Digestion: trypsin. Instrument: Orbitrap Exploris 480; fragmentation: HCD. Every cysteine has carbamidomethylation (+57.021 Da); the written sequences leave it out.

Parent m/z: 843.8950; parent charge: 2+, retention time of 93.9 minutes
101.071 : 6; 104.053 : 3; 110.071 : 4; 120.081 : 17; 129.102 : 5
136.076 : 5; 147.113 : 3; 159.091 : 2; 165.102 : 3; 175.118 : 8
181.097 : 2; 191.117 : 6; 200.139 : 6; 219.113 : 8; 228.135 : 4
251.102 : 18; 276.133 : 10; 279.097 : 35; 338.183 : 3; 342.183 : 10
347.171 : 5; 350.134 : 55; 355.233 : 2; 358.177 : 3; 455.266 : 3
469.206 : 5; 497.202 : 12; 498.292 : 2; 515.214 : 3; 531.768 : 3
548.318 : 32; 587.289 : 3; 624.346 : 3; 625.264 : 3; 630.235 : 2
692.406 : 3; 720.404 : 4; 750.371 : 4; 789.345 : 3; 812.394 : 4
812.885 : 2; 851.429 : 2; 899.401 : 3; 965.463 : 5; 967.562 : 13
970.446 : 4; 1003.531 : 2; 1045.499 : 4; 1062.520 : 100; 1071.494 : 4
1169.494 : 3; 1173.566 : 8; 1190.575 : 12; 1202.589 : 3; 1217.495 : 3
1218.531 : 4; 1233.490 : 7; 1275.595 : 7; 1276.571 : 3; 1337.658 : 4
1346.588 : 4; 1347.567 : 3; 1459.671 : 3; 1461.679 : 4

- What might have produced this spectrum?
  DYAFQPNTSDPLYR, high, 99%

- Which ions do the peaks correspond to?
  1062.520 (y9) | 350.134 (b3) | 279.097 (b2) | 548.318 (y4) | 251.102 (a2) | 120.081 (F immonium) | 1190.575 (y10) | 497.202 (b4) | 276.133 (int FQ) | 175.118 (y1) | 1173.566 (y10-NH3) | 219.113 (int AF) | 101.071 (Q immonium) | 191.117 (int AF-CO) | 469.206 (a4) | 347.171 (int AFQ) | 136.076 (Y immonium) | 965.463 (y8) | 1045.499 (y9-NH3) | 750.371 (y6) | 1337.658 (y11) | 625.264 (b5) | 531.768 (y9^2+) | 587.289 (y10-NH3^2+) | 338.183 (y2) | 851.429 (y7)

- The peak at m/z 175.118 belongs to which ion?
  Ion y1 is the peak at m/z 175.118: the last residue (R), charge 1+.

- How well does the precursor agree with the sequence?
  Against the calculated m/z of 843.8916, the error is +4.1 ppm.

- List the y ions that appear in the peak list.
  y1, y2, y4, y6, y7, y8, y9, y10 and y11.

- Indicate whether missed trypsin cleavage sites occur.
  None were missed.